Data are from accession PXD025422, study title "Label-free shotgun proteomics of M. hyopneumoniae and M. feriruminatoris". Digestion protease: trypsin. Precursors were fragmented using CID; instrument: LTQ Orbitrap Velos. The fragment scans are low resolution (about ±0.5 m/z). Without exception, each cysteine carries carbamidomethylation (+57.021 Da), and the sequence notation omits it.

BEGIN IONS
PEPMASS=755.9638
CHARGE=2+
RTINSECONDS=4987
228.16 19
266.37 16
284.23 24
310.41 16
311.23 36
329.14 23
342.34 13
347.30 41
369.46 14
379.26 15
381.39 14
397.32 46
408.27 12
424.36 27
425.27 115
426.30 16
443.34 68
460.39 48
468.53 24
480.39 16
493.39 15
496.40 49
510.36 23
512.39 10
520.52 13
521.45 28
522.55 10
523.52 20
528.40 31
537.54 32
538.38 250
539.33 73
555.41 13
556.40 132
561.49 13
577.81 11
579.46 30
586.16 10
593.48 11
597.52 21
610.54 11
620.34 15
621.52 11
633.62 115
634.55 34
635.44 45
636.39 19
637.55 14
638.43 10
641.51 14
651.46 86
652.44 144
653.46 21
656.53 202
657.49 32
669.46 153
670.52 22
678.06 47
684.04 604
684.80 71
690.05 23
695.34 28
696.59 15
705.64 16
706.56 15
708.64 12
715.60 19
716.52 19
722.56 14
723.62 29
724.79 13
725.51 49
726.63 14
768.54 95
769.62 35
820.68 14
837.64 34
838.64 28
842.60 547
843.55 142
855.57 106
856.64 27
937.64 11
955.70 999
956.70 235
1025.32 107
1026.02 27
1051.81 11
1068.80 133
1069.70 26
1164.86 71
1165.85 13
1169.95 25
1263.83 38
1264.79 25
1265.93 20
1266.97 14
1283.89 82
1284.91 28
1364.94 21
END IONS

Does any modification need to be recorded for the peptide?
No, there is none to report.

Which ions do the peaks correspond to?
y3 347.30, y4 460.39, y6 656.53, y8 842.60, y9 955.70, y10 1068.80, y11 1169.95, y12 1283.89, b5 556.40, b6 669.46, b7 768.54, b8 855.57, b11 1164.86, b12 1263.83, b13 1364.94, y7-H2O 725.51, y12-H2O^2+ 633.62, b4-H2O 425.27, b5-H2O 538.38, b6-H2O 651.46, b6-NH3 652.44, b8-H2O 837.64, a5 528.40, b6-NH3 13C 653.46, y6 13C 657.49, b6 13C 670.52, y7-H2O 13C 726.63, b7 13C 769.62, y8 13C 843.55, b8 13C 856.64, y9 13C 956.70, y10 13C 1069.70, b11 13C 1165.85, b12 13C 1264.79, y12 13C 1284.91

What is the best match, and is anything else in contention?
NINTILVSPVIVTK
Confidence in the match: firm

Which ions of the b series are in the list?
b5, b6, b7, b8, b11, b12 and b13.

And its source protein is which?
46 kDa surface antigen (p46, P0C0J7, Mesomycoplasma hyopneumoniae), residues 395 to 408.

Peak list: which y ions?
y3, y4, y6, y8, y9, y10, y11 and y12.